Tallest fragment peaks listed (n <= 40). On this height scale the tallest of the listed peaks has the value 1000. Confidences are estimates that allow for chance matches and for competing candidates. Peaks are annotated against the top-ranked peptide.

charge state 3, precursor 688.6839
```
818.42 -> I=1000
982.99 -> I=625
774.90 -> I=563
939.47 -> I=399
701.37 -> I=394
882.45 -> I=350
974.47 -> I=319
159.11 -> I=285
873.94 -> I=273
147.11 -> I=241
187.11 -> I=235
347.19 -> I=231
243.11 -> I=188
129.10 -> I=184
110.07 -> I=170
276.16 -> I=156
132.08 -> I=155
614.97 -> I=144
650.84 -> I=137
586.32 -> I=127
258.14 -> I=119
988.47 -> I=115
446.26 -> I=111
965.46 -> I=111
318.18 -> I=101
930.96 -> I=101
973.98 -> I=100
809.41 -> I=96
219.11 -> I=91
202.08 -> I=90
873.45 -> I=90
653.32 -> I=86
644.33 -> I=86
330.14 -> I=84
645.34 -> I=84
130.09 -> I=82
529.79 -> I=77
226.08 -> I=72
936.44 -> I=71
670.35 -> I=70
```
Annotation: y14++ 818.42; y17++ 982.99; y13++ 774.90; y16++ 939.47; y12++ 701.37; y15++ 882.45; y17-NH3++ 974.47; a2 159.11; y15-NH3++ 873.94; y1 147.11; b2 187.11; y3 347.19; int NQ 243.11; y1-H2O 129.10; y2 276.16; y11++ 650.84; y10++ 586.32; y2-H2O 258.14; b9-H2O 988.47; y4 446.26; y16-NH3++ 930.96; y17-H2O++ 973.98; y14-H2O++ 809.41; int SN 202.08; y15-H2O++ 873.45; int SNQ 330.14; y1-NH3 130.09; y9++ 529.79
Peptide: VSNQSFTEIERQAQVAEK 99%
Mods: none
Molecular formula: C87H142N26O32
Calculated mass: 2063.0283 Da
Precursor error: +0.7 ppm
Cleavages seen: 13 of 17
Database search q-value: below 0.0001
From protein: ADP-ribosylation factor GTPase-activating protein 2 (Arfgap2, Q99K28)
Location: 235-252
Taxon: Mus musculus
Order not fixed by the main ion series: E10-Q14

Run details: The study's record names Homo sapiens and Mus musculus. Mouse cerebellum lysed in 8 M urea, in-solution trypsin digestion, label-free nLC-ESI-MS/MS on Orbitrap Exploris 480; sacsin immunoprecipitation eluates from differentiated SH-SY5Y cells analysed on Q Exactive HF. Experimental condition: strain: C57BL/6; material: cerebellum; genotype: Sacs knockout; extract: whole tissue lysate (8 M urea); method: Orbitrap Exploris 480. The proteins had been digested by trypsin. The data were collected using HCD fragmentation.